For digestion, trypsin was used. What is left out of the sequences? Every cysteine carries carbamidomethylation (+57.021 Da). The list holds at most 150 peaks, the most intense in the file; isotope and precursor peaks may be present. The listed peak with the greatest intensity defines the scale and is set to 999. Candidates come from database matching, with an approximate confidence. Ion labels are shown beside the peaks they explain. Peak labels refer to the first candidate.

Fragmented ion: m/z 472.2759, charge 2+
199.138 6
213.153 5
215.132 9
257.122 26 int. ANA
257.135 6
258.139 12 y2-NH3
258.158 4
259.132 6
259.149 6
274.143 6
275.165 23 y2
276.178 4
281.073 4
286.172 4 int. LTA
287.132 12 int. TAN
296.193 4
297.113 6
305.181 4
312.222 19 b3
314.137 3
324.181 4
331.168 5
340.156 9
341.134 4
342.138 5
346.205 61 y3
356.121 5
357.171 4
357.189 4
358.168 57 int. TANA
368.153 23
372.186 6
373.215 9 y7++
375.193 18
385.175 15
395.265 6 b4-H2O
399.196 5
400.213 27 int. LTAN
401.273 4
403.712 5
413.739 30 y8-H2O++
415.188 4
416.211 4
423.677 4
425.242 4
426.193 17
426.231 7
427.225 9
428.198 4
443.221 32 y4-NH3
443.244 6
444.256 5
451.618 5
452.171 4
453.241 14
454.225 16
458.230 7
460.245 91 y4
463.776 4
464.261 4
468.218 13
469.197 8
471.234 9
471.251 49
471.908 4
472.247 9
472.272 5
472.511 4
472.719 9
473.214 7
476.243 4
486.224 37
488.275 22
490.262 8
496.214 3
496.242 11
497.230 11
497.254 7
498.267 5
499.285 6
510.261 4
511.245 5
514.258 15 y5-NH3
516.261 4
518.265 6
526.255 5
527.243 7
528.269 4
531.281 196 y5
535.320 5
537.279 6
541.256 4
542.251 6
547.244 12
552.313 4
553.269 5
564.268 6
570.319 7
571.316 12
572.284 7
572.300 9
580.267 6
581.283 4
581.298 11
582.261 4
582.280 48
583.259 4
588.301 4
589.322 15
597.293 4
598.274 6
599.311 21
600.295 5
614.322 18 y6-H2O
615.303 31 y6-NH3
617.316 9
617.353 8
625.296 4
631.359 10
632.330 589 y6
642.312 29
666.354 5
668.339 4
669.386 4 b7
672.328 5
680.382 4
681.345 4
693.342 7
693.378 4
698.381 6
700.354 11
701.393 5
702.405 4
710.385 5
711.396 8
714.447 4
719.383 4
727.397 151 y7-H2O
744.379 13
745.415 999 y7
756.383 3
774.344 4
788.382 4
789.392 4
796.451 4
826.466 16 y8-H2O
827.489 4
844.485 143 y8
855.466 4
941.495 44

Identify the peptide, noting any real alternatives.
1) VVLTANAQK - 99%

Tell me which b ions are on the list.
b3 and b7.